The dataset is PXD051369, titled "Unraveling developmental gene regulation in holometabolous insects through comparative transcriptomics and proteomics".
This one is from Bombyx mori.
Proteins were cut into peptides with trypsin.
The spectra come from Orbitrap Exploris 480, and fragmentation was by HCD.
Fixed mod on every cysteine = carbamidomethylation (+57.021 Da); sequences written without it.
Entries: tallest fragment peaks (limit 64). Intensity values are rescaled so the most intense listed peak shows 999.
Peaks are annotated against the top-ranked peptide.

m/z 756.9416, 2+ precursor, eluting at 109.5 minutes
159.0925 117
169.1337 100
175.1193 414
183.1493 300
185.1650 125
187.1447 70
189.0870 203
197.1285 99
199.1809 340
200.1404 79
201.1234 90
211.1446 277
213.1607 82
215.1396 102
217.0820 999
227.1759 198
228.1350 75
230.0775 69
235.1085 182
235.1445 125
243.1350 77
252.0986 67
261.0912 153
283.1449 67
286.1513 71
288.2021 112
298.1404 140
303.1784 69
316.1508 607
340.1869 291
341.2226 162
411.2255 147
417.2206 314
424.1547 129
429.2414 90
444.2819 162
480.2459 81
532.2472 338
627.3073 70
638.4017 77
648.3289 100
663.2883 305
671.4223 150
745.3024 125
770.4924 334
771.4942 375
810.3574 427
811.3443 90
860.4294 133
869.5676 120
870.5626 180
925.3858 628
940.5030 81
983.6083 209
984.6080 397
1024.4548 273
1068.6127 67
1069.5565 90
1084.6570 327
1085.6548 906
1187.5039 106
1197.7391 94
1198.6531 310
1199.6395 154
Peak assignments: 175.1193 is y1; 189.0870 is a2; 217.0820 is b2; 288.2021 is y2; 298.1404 is b3-H2O; 316.1508 is b3; 411.2255 is b4-H2O; 429.2414 is b4; 627.3073 is b6-NH3; 671.4223 is y5; 770.4924 is y6; 869.5676 is y7; 983.6083 is y8; 1084.6570 is y9; 1197.7391 is y10
Candidates: {"SEVITNVVNK[+27.9949]LIR": 0.90}
Chemical formula: C66H117N19O21 | Calculated mass: 1511.8671 Da | Error: +1.0 ppm | Bond coverage: 9 of 12 | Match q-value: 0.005